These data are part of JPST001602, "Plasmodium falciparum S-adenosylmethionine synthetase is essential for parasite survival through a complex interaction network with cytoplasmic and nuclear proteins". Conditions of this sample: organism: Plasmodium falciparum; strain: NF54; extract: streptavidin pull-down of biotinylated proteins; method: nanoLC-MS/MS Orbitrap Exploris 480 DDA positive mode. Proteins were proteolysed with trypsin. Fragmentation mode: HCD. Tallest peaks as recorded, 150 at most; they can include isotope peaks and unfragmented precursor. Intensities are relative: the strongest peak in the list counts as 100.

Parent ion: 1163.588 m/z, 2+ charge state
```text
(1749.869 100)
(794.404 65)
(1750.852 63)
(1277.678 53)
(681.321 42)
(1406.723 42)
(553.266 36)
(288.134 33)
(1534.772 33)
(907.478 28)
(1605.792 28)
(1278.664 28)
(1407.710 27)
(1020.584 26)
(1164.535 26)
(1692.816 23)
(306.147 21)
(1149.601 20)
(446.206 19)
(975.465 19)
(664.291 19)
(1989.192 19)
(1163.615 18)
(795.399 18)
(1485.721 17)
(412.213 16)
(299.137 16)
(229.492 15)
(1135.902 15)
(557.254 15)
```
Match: FSAASIGSAQEGAELLLQENYK, confident
Modified residues: none | Calculated monoisotopic mass: 2325.1489 Da | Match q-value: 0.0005 | Precursor neutral mass: 2325.161 Da
Annotated peaks: 288.13 is b3-H2O; 306.15 is b3; 446.21 is b5-H2O; 553.27 is y4; 664.29 is y5-NH3; 681.32 is y5; 794.40 is y6; 907.48 is y7; 1020.58 is y8; 1149.60 is y9; 1277.68 is y11; 1406.72 is y12; 1534.77 is y13; 1605.79 is y14; 1692.82 is y15; 1749.87 is y16